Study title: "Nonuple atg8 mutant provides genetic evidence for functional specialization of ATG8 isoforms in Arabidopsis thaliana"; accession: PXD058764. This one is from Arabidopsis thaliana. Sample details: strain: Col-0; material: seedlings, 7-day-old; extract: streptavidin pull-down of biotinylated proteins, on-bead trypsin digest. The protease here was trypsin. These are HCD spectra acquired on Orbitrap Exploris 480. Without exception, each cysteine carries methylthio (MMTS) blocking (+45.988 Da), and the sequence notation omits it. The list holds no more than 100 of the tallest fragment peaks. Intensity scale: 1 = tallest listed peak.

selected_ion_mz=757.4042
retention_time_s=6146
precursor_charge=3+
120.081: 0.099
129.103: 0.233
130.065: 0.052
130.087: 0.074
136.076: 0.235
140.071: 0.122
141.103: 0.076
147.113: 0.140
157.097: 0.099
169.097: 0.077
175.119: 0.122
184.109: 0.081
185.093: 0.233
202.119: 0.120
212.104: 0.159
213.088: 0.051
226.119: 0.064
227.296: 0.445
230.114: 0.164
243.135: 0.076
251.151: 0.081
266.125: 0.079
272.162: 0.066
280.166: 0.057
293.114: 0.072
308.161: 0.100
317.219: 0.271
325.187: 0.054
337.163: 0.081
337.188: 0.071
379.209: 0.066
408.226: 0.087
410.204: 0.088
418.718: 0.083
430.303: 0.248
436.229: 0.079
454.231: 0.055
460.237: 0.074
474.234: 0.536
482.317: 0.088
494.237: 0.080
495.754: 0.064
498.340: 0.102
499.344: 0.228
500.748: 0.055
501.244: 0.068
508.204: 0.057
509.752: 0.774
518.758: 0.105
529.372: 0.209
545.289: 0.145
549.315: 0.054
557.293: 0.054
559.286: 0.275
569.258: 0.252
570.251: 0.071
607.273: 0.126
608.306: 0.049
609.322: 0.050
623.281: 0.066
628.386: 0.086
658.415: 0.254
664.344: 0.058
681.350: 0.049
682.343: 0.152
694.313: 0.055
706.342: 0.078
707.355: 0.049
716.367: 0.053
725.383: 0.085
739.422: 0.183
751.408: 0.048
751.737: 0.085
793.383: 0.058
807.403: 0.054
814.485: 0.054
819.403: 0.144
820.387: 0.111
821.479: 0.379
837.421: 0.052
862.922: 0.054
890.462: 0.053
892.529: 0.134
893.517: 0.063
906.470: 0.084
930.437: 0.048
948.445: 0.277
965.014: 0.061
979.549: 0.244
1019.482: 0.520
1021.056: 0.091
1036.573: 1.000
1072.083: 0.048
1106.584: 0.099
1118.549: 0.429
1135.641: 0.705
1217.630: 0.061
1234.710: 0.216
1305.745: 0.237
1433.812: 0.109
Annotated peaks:
147.113	y1
317.219	y3
430.303	y4
529.372	y5
658.415	y6
821.479	y7
979.549	y9
1036.573	y10
1135.641	y11
1234.710	y12
1305.745	y13
1433.812	y14
1021.056	y19 2+
230.114	b2
837.421	b7
518.758	b9 2+
129.103	y1-H2O
130.087	y1-NH3
212.104	b2-H2O
213.088	b2-NH3
325.187	b3-H2O
454.231	b4-H2O
569.258	b5-H2O
682.343	b6-H2O
819.403	b7-H2O
820.387	b7-NH3
410.204	b7-H2O 2+
948.445	b8-NH3
474.234	b8-H2O 2+
1019.482	b9-NH3
509.752	b9-H2O 2+
1118.549	b10-NH3
559.286	b10-H2O 2+
1217.630	b11-NH3
716.367	b14-H2O 2+
202.119	a2
751.408	precursor-H2O 3+
751.737	precursor-NH3 3+
157.097	int VG
243.135	int LE
251.151	int IH
266.125	int HQ
293.114	int YE
337.163	int HQA
379.209	int IHQ
436.229	int HQAV
494.237	int DIHQ
136.076	immonium Y
Putative IDs:
#1 QTLEDIHQAVVGSAYEVIGLK | 0.99
Bonds covered: 13 of 20
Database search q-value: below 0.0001
Measured neutral mass: 2269.191 Da
Residues the ladder does not order: Q1-T2, L3-H7, S13-A14, G19-L20